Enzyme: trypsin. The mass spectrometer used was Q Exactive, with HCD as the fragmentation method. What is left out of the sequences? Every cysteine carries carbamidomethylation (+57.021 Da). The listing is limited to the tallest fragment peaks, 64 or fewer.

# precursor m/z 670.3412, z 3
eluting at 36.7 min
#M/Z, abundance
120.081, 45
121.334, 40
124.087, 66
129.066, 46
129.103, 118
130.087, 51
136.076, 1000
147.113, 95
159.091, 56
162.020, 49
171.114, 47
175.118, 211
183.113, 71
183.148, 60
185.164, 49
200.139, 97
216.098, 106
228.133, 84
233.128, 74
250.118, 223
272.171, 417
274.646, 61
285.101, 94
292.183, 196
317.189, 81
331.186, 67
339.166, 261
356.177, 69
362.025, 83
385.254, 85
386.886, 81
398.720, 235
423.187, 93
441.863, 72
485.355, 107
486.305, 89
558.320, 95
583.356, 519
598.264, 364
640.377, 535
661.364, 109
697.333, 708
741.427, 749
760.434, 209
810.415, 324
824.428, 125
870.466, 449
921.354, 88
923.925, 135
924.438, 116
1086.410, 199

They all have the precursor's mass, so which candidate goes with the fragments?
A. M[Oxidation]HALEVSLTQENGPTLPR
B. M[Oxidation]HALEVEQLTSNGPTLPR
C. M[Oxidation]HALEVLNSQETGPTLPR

Choice C, M[Oxidation]HALEVLNSQETGPTLPR. Matched ions (b and y): 10 for A, 10 for B and 13 for C.

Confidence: confident, 98%
Peak identities:
* 741.427 = y7
* 697.333 = b6
* 640.377 = y6
* 583.356 = y5
* 870.466 = y8
* 272.171 = y2
* 598.264 = b5
* 810.415 = b7
* 175.118 = y1
* 292.183 = y5++
* 216.098 = internal SQ
* 200.139 = internal LN-CO
* 285.101 = b2
* 486.305 = y4
* 385.254 = y3
* 228.133 = internal LN